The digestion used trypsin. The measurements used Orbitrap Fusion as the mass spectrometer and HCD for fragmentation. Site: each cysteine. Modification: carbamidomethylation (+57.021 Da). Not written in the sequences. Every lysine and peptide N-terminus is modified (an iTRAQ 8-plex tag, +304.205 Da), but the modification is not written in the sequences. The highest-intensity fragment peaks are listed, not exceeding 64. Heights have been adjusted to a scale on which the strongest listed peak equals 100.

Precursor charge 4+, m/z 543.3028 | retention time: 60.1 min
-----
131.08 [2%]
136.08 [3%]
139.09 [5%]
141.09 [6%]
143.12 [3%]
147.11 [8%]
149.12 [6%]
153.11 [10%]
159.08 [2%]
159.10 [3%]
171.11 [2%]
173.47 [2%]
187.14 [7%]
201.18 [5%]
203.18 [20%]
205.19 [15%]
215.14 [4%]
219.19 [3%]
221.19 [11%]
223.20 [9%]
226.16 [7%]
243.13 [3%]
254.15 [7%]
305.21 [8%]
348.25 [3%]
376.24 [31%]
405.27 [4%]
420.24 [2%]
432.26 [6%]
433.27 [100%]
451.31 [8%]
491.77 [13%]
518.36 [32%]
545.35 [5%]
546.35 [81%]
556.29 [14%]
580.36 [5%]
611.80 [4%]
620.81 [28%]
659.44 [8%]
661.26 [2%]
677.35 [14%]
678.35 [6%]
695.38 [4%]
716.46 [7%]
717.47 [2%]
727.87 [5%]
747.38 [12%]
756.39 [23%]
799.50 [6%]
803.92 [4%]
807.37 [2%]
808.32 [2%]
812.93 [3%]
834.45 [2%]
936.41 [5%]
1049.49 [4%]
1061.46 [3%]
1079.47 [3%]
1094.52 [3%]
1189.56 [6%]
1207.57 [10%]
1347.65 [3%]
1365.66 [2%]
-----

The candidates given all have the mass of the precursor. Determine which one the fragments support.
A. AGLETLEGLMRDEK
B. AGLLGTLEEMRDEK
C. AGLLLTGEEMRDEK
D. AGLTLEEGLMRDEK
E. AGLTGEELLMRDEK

The peptide is AGLLGTLEEMRDEK (B).

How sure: firm, 99%
Labelled peaks: b2 433.27; b3 546.35; a3 518.36; b1 376.24; y7²⁺ 620.81; y10²⁺ 756.39; y8²⁺ 677.35; y6²⁺ 556.29; y5²⁺ 491.77; y10-H2O²⁺ 747.38; b4 659.44; y1 451.31; b5 716.46; int TL-CO 187.14; y3-NH3 678.35; b6-H2O 799.50; y9²⁺ 727.87; y2 580.36; a2 405.27; y11-H2O²⁺ 803.92; y3 695.38; y7-H2O²⁺ 611.80; int TL 215.14; y11²⁺ 812.93; int GL-CO 143.12; int LE 243.13; a1 348.25; int GT 159.08; int GT-CO 131.08; y4-NH3 834.45; int GL 171.11